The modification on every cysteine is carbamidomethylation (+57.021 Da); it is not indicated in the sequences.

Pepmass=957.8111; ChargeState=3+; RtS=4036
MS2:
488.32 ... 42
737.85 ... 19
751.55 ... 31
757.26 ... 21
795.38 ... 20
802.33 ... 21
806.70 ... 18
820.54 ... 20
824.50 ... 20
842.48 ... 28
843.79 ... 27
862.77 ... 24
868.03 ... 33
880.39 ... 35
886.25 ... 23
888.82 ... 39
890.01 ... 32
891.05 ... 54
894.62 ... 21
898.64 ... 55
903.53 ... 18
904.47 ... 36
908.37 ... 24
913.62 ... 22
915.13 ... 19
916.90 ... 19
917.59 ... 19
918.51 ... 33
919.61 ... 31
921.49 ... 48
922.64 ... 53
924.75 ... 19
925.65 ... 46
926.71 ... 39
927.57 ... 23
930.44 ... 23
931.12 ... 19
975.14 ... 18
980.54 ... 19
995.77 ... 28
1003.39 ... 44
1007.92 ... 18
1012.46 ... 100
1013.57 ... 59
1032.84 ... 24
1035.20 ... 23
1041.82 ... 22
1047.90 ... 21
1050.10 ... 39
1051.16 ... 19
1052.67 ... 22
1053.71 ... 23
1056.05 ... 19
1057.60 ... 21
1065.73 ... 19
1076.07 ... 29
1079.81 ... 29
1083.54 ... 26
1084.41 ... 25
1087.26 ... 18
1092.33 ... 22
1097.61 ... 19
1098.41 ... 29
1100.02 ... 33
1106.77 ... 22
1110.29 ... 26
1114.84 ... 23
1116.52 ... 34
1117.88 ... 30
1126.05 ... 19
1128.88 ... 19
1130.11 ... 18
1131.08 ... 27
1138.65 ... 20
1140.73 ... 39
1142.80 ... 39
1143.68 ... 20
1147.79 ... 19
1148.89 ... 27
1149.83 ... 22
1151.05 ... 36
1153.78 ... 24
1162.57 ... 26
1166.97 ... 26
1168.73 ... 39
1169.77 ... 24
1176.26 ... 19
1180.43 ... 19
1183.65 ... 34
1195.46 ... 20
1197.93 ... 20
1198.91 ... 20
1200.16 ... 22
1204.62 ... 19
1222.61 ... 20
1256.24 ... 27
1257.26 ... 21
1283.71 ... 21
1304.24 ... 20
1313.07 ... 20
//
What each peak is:
- 1012.46: y8
- 1013.57: y8 M+1
- 898.64: y7
- 1003.39: b8
- 1142.80: b19(2+)
- 1168.73: y10
- 904.47: b7
- 1116.52: b9
- 751.55: y6
- 1256.24: b21(2+)
- 1169.77: y10 M+1
- 930.44: b16(2+)
- 1283.71: y11
- 757.26: b6
Sequence: LWEKAEM(+15.99)VIEQNTDGVNFYNILTK - confident
Elemental formula: C129H199N31O41S
Calculated mass: 2870.4160 Da
Precursor mass error: -1.6 ppm
Explained intensity: 20%
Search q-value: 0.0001

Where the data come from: The sample analysed here came from Bos taurus. Digested with trypsin. Analysis was carried out on LTQ Orbitrap Velos. Fragment tolerance: 0.5 m/z.